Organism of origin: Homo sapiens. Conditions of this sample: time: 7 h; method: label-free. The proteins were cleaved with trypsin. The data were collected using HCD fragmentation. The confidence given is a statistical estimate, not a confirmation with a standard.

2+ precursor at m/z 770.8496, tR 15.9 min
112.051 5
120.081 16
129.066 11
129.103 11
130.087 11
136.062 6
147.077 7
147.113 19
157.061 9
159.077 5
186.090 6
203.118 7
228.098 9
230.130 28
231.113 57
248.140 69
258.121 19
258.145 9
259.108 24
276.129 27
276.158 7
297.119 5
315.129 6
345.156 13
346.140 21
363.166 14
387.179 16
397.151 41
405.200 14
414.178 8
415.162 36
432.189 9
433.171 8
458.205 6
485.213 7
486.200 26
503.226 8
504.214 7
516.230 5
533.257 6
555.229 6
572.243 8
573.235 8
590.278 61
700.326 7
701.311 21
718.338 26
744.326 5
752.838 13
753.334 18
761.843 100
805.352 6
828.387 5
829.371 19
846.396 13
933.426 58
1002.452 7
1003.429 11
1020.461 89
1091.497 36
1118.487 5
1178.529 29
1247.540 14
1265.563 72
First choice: QFSSASSQQGQEEK, probability 0.99
Elemental formula: C62H97N19O27; Calculated monoisotopic mass: 1539.6801 Da; Intensity explained: 65%; Bonds covered: 11 of 13; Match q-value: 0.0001; Stretches of unproven order: Q1-S3
Peak annotations:
120.081 imm. F
129.103 y1-H2O
130.087 y1-NH3
147.113 y1
159.077 internal SA
248.140 a2
258.121 b2-H2O
258.145 y2-H2O
259.108 b2-NH3
276.158 y2
297.119 internal GQE-H2O
315.129 internal GQE
345.156 b3-H2O
346.140 b3-NH3
363.166 b3
405.200 y3
432.189 b4-H2O
433.171 b4-NH3
503.226 b5-H2O
504.214 b5-NH3
516.230 y4-NH3
533.257 y4
590.278 y5
700.326 y6-H2O
701.311 y6-NH3
718.338 y6
761.843 precursor-H2O++
805.352 b8-H2O
828.387 y7-H2O
829.371 y7-NH3
846.396 y7
933.426 y8
1002.452 y9-H2O
1003.429 y9-NH3
1020.461 y9
1091.497 y10
1118.487 b11-H2O
1178.529 y11
1247.540 b12-H2O